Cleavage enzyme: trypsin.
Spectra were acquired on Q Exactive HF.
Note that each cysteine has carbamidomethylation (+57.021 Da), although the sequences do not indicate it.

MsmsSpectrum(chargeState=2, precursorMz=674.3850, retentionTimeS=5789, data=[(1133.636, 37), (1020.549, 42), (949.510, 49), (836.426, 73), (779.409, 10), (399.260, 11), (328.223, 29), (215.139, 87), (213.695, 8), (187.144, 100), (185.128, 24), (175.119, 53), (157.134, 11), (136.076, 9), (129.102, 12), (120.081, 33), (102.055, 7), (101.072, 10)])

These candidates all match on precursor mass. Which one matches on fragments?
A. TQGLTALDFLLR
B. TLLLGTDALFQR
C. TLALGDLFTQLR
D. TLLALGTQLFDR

Choose D, TLLALGTQLFDR. Per candidate, the matched b and y ions number 1 for A, 5 for B, 5 for C and 9 for D.

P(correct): 99%
Peak assignments: immonium Q (101.072), immonium F (120.081), internal-LA-CO (157.134), y1 (175.119), internal-LA (185.128), a2 (187.144), b2 (215.139), b3 (328.223), b4 (399.260), y6 (779.409), y7 (836.426), y8 (949.510), y9 (1020.549), y10 (1133.636)